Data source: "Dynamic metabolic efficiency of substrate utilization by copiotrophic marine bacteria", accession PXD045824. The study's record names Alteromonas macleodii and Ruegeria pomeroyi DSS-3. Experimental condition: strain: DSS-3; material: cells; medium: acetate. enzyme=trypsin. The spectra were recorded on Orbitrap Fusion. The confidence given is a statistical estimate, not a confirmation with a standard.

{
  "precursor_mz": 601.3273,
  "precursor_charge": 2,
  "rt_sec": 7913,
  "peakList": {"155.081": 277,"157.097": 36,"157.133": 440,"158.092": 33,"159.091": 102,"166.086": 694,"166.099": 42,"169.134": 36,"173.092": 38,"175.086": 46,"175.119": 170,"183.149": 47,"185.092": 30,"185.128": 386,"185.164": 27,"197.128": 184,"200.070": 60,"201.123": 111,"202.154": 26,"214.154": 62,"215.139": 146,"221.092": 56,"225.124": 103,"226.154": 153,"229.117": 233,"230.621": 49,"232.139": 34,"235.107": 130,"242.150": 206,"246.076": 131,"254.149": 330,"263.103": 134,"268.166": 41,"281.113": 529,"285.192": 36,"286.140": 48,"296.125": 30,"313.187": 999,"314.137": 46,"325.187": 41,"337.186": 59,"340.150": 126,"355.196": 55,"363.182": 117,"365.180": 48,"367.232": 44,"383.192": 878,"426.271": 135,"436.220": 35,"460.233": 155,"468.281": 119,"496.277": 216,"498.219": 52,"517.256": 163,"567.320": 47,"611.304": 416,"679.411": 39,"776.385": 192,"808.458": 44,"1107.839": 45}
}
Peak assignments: 166.086 (y1+ +F), 281.113 (y2+ +D), 776.385 (y7+), 185.128 (b2+ +AL), 313.187 (b3+ +Q), 426.271 (b4+ +L), 679.411 (b7+ +PGV), 808.458 (b8+ +E), 263.103 (y2-H2O+), 157.133 (a2+), 285.192 (a3+), 254.149 (internal-PGV), 268.166 (internal-LPG), 286.140 (internal-GVE), 367.232 (internal-LPGV), 383.192 (internal-PGVE), 496.277 (internal-PGVEI), 611.304 (internal-PGVEID)
Match: ALQLPGVEIDF, 0.99
Modified residues: none | Theoretical neutral mass: 1200.6390 Da | Precursor error: +0.8 ppm | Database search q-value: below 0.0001 | Protein's organism: Ruegeria pomeroyi | Observed mass: 1200.640 Da | Stretches of unproven order: A1-L2, P5-V7